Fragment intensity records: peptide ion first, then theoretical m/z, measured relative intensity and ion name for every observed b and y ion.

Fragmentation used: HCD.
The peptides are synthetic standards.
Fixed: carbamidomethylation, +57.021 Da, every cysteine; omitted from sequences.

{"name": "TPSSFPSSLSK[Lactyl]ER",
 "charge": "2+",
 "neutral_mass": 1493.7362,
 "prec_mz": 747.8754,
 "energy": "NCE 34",
 "mass": [175.119,199.108,304.162,373.172,520.240,975.511,1122.579],
 "intensity": [0.874,0.084,0.070,1.000,0.199,0.822,0.981],
 "assignment": ["y1","b2","y2","b4","b5","y8","y9"]}

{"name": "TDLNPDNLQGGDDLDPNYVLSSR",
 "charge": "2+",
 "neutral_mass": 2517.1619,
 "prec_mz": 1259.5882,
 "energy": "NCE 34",
 "mass": [175.119,217.082,262.151,330.166,349.183,444.209,462.267,561.336,656.289,724.399,770.332,883.416,935.495,1050.521,1163.605,1278.632,1393.659,1450.681,1507.702,1635.761,1748.845,1862.888],
 "intensity": [0.082,0.061,0.049,0.050,0.125,0.045,0.166,0.109,0.018,0.035,0.017,0.034,1.000,0.095,0.062,0.047,0.034,0.048,0.199,0.057,0.024,0.016],
 "assignment": ["y1","b2","y2","b3","y3","b4","y4","y5","b6","y6","b7","b8","y8","y9","y10","y11","y12","y13","y14","y15","y16","y17"]}

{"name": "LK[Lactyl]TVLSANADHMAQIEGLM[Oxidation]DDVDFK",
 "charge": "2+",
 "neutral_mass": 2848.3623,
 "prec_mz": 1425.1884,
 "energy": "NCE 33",
 "mass": [147.113,294.181,314.207,409.208,415.255,508.277,623.304,738.330,1055.471],
 "intensity": [0.340,1.000,0.672,0.330,0.425,0.297,0.269,0.261,0.293],
 "assignment": ["y1","y2","b2","y3","b3","y4","y5","y6","y9"]}

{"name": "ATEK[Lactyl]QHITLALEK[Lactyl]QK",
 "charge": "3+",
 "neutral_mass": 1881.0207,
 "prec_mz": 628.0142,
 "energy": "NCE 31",
 "mass": [138.089,147.113,173.092,275.171,394.729,440.730,451.271,475.287,491.254,547.796,583.314,604.330,626.867,630.309,690.896,704.378,717.414,767.368,788.451,790.954,804.436,855.475,868.465,880.452,901.535,905.999,981.500,1002.583,1094.584,1115.667,1165.621,1252.726,1380.785],
 "intensity": [0.024,1.000,0.673,0.139,0.016,0.118,0.078,0.443,0.086,0.044,0.118,0.343,0.203,0.019,0.036,0.022,0.804,0.212,0.491,0.352,0.013,0.215,0.027,0.040,0.240,0.267,0.037,0.317,0.058,0.181,0.011,0.052,0.047],
 "assignment": ["y2²⁺","y1","b2","y2","y6²⁺","b7²⁺","y7²⁺","y3","b8²⁺","b9²⁺","b10²⁺","y4","y10²⁺","b5","y11²⁺","b12²⁺","y5","b6","y6","y12²⁺","b13²⁺","y13²⁺","b14²⁺","b7","y7","y14²⁺","b8","y8","b9","y9","b10","y10","y11"]}

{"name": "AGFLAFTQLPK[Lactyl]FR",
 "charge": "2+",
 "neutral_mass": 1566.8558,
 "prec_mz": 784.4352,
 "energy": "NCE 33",
 "mass": [129.066,175.119,276.134,322.187,389.218,460.255,522.303,607.324,619.356,708.372,732.440,836.430,860.499,961.547,1108.615,1179.652,1292.736],
 "intensity": [0.012,0.142,0.524,0.040,0.168,0.121,0.016,0.045,0.771,0.023,0.307,0.016,0.346,0.792,1.000,0.776,0.076],
 "assignment": ["b2","y1","b3","y2","b4","b5","y3","b6","y4","b7","y5","b8","y6","y7","y8","y9","y10"]}

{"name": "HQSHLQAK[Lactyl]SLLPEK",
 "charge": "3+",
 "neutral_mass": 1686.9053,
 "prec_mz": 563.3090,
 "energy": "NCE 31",
 "mass": [147.113,187.108,245.611,266.125,276.155,300.192,353.157,366.183,373.208,401.701,443.766,486.292,490.216,501.759,543.314,599.376,601.817,603.300,658.359,668.385,686.408,731.358,775.930,802.395,886.524,957.562,1002.512,1085.620,1089.544,1198.704,1315.712],
 "intensity": [1.000,0.191,0.100,0.168,0.119,0.015,0.204,0.303,0.849,0.098,0.104,0.166,0.467,0.340,0.057,0.017,0.058,0.465,0.339,0.017,0.264,0.051,0.069,0.056,0.137,0.165,0.070,0.120,0.015,0.020,0.040],
 "assignment": ["y1","y3²⁺","b4²⁺","b2","y2","y5²⁺","b3","b6²⁺","y3","b7²⁺","y7²⁺","y4","b4","b8²⁺","y9²⁺","y5","b10²⁺","b5","b11²⁺","y11²⁺","y6","b6","y13²⁺","b7","y7","y8","b8","y9","b9","y10","b11"]}

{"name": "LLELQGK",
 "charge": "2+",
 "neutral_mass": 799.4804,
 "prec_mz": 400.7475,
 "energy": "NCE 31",
 "mass": [147.113,204.134,223.142,227.175,287.663,332.193,344.205,356.218,445.277,574.320,597.361,687.404],
 "intensity": [0.086,0.146,0.014,0.257,0.003,0.188,0.055,0.068,0.243,1.000,0.002,0.435],
 "assignment": ["y1","y2","y4²⁺","b2","y5²⁺","y3","y6²⁺","b3","y4","y5","b5","y6"]}

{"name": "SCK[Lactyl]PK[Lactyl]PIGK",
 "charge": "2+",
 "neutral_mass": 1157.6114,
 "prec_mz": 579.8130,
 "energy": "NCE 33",
 "mass": [147.113,204.134,317.218,356.224,414.271,456.282,614.387,711.440,745.355,911.556,1012.513],
 "intensity": [0.057,0.245,0.034,0.030,0.944,0.123,0.118,1.000,0.021,0.302,0.012],
 "assignment": ["y1","y2","y3","y6²⁺","y4","y7²⁺","y5","y6","b5","y7","b8"]}

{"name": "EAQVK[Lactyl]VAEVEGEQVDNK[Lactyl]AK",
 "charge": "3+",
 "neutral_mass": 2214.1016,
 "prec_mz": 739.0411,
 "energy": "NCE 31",
 "mass": [147.113,201.087,218.150,314.669,329.146,364.203,373.706,418.266,437.735,513.777,532.309,595.288,606.809,628.330,647.336,671.330,709.344,727.398,735.360,746.404,798.436,842.407,874.463,927.478,1003.505,1008.018,1026.547,1060.527,1155.589,1189.570,1288.638,1488.718],
 "intensity": [0.812,0.437,0.337,0.058,0.618,0.131,0.094,0.054,0.020,0.028,0.201,0.164,0.058,0.452,1.000,0.165,0.250,0.282,0.017,0.657,0.243,0.078,0.176,0.306,0.192,0.027,0.054,0.619,0.029,0.252,0.106,0.011],
 "assignment": ["y1","b2","y2","b5²⁺","b3","b6²⁺","y6²⁺","y3","y7²⁺","b9²⁺","y4","y10²⁺","b11²⁺","b5","y5","b12²⁺","y12²⁺","b6","b13²⁺","y6","b7","b15²⁺","y7","b8","y8","y17²⁺","b9","y9","b10","y10","y11","y13"]}

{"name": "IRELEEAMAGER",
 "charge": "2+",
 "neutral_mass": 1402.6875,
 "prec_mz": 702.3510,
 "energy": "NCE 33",
 "mass": [175.119,270.192,634.298,763.340,770.404,892.383,972.482,1005.467,1043.519,1100.541,1134.510,1229.583],
 "intensity": [1.000,0.176,0.270,0.371,0.188,0.223,0.286,0.275,0.096,0.136,0.431,0.313],
 "assignment": ["y1","b2","y6","y7","b6","y8","b8","y9","b9","b10","y10","b11"]}